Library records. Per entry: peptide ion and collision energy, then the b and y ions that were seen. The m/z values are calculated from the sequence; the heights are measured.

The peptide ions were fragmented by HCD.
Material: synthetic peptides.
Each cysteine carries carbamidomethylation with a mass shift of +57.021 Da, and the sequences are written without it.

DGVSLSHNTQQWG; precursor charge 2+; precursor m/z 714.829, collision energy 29
173.056=6.79 b2
262.119=78.12 y2
272.124=23.19 b3
359.156=10.14 b4
390.177=7.70 y3
456.215=3.42 b9²⁺
520.244=11.16 b10²⁺
584.273=26.15 b11²⁺
677.313=19.59 b12²⁺
810.374=13.05 b8
911.422=22.62 b9
957.417=7.39 y8
1039.480=46.34 b10
1157.533=14.23 y10
1167.539=100.00 b11

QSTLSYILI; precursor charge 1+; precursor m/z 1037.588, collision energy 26
317.146=16.32 b3
430.230=34.11 b4
680.325=63.82 b6
793.409=100.00 b7
906.493=46.36 b8

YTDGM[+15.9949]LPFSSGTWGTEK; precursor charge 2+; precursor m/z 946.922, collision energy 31
147.113=3.99 y1
265.118=3.74 b2
276.155=2.50 y2
377.203=3.89 y3
380.145=1.78 b3
434.225=12.90 y4
437.167=4.73 b4
550.256=0.91 y10²⁺
584.202=11.98 b5
598.783=4.28 y11²⁺
620.304=13.82 y5
655.325=1.66 y12²⁺
697.286=6.10 b6
721.352=5.01 y6
778.373=11.18 y7
865.391=12.76 y16²⁺
865.405=12.76 y8
941.407=0.57 b8
952.437=17.77 y9
1099.505=7.14 y10
1196.558=100.00 y11
1309.642=12.61 y12

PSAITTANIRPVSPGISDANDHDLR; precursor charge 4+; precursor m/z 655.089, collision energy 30
175.119=17.27 y1
185.092=50.24 b2
256.129=68.90 b3
270.648=7.15 y4²⁺
288.203=100.00 y2
328.162=5.44 y5²⁺
369.213=31.42 b4
385.183=10.19 y6²⁺
403.230=8.45 y3
420.702=31.52 y7²⁺
470.261=5.27 b5
478.215=8.41 y8²⁺
513.291=4.18 b10²⁺
521.731=33.62 y9²⁺
540.289=24.05 y4
571.309=2.68 b6
578.273=8.47 y10²⁺
606.784=3.75 y11²⁺
611.351=5.83 b12²⁺
642.346=2.97 b7
659.336=6.10 y18³⁺
683.015=8.40 y19³⁺
698.826=7.35 y13²⁺
716.698=26.03 y20³⁺
731.904=33.28 b15²⁺
739.042=4.43 b22³⁺
748.360=4.69 y14²⁺
750.380=86.96 y21³⁺
769.359=23.83 y6
777.384=17.25 b23³⁺
788.075=28.10 y22³⁺
796.887=6.30 y15²⁺
811.754=22.72 y23³⁺
840.396=18.12 y7
840.765=21.64 y24³⁺
874.937=5.27 y16²⁺
889.476=4.36 b18²⁺
955.423=15.36 y8
988.501=10.86 y18²⁺
1024.019=13.38 y19²⁺
1042.455=28.96 y9
1074.543=23.25 y20²⁺
1125.067=24.54 y21²⁺

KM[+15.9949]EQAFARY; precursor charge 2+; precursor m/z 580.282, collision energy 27
182.081=3.30 y1
276.138=16.53 b2
338.182=6.43 y2
405.180=4.99 b3
409.219=12.94 y3
489.745=18.79 b8²⁺
516.234=15.19 y8²⁺
533.239=2.87 b4
556.288=23.01 y4
604.276=5.34 b5
627.325=30.93 y5
751.344=3.92 b6
755.383=37.01 y6
822.381=3.88 b7
884.426=100.00 y7
1031.462=73.58 y8

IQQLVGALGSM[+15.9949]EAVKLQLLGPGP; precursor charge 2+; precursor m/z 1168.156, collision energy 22
270.145=45.39 y3
327.166=100.00 y4
440.250=11.21 y5
553.334=11.35 y6
582.361=11.79 b5
681.393=8.62 y7
823.504=16.71 b8
922.572=29.64 y9
948.535=15.75 b18²⁺
1005.077=27.81 b19²⁺
1033.588=30.08 b20²⁺
1243.635=10.89 b12
1413.741=17.00 b14
1512.809=12.60 y15

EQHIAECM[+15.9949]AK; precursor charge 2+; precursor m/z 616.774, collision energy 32
147.113=10.44 y1
218.150=17.24 y2
395.167=74.12 b3
488.223=80.81 y8²⁺
508.251=17.88 b4
525.216=21.36 y4
654.259=18.80 y5
725.296=100.00 y6
838.380=81.79 y7
975.439=21.96 y8

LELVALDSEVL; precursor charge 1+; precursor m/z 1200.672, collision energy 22
243.134=0.74 b2
356.218=3.65 b3
360.213=0.20 y3
447.245=0.27 y4
455.286=6.10 b4
526.324=19.48 b5
562.272=0.71 y5
639.408=29.98 b6
675.356=10.06 y6
746.393=11.51 y7
754.435=29.15 b7
841.467=19.56 b8
845.461=3.50 y8
958.546=3.87 y9
970.509=81.45 b9
1069.578=100.00 b10
1087.588=0.25 y10

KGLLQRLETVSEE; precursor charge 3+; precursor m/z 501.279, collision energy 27
148.060=81.30 y1
186.124=1.39 b2
277.103=5.62 y2
299.208=1.09 b3
364.135=5.87 y3
405.271=1.04 b7²⁺
412.292=1.34 b4
469.793=8.21 b8²⁺
520.317=28.10 b9²⁺
540.350=0.83 b5
569.851=70.70 b10²⁺
613.367=69.48 b11²⁺
677.888=100.00 b12²⁺
696.452=0.69 b6
809.536=0.50 b7
938.578=1.90 b8
1039.626=1.45 b9

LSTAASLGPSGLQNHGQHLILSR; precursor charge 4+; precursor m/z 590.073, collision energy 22
175.119=0.30 y1
201.123=25.68 b2
262.151=0.31 y2
302.171=3.08 b3
369.735=0.73 y6²⁺
373.208=6.55 b4
375.235=1.44 y3
392.220=0.14 y10³⁺
434.906=0.44 y11³⁺
444.245=8.62 b5
462.275=0.95 y8²⁺
472.600=0.47 y12³⁺
488.319=2.44 y4
491.608=1.57 y13³⁺
520.618=0.68 y14³⁺
530.804=0.87 y9²⁺
531.277=9.17 b6
552.969=36.84 y15³⁺
571.976=100.00 y16³⁺
587.826=2.15 y10²⁺
601.403=0.77 y5
609.671=23.83 y17³⁺
638.682=37.48 y18³⁺
644.361=2.85 b7
651.855=2.77 y11²⁺
662.361=38.06 y19³⁺
686.040=15.26 y20³⁺
701.383=1.35 b8
708.397=0.92 y12²⁺
719.722=22.07 y21³⁺
736.908=2.58 y13²⁺
748.733=8.86 y22³⁺
780.424=2.16 y14²⁺
828.950=11.30 y15²⁺
857.461=16.65 y16²⁺
914.003=2.47 y17²⁺
942.489=0.26 b11
957.519=2.70 y18²⁺
993.037=1.75 y19²⁺
1028.556=0.28 y20²⁺